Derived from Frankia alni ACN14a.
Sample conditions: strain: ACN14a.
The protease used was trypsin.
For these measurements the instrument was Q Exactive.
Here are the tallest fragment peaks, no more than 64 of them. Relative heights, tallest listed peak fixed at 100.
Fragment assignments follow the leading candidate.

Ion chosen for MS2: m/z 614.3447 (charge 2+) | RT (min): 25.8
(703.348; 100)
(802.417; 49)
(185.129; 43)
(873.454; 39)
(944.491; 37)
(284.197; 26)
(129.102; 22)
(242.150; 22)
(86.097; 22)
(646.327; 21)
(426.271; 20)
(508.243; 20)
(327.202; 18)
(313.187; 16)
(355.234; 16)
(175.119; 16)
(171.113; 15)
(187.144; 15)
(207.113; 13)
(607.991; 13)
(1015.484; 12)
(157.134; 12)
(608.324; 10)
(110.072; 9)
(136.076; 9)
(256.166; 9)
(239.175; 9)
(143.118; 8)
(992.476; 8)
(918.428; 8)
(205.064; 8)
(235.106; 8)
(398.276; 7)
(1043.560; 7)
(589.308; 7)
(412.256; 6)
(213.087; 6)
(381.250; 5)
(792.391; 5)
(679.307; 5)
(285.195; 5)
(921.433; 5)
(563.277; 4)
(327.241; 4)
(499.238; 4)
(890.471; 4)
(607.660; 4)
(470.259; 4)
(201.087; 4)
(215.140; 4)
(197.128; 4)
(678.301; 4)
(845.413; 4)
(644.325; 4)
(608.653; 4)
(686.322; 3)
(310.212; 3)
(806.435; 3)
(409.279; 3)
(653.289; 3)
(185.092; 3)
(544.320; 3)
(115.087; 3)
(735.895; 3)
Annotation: 175.119 -> y1 +R; 589.308 -> y5; 646.327 -> y6 +G; 703.348 -> y7 +G; 802.417 -> y8 +V; 873.454 -> y9 +A; 944.491 -> y10 +A; 1043.560 -> y11 +V; 185.129 -> b2 +LA; 284.197 -> b3 +V; 355.234 -> b4 +A; 426.271 -> b5 +A; 686.322 -> y7-NH3; 157.134 -> a2; 327.241 -> a4; 398.276 -> a5; 143.118 -> internal-AV-CO; 171.113 -> internal-AV; 242.150 -> internal-AVA; 313.187 -> internal-AVAA; 86.097 -> imm L/I
Best hit: LAVAAVGGSQQAR, 99%
Mods: none | Chemical formula: C51H90N18O17 | Precursor error: +1.4 ppm | Bond coverage: 8 of 12 | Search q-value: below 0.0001 | Protein: Methylcrotonyl-CoA carboxylase beta chain, mitochondrial (3-Methylcrotonyl-CoA carboxylase 2) (MCCase beta subunit) (3-methylcrotonyl-CoA:carbon dioxide ligase beta subunit) (accD, Q0RN97) | Residues: 39-51 | Organism: Frankia alni | Measured neutral mass: 1226.675 Da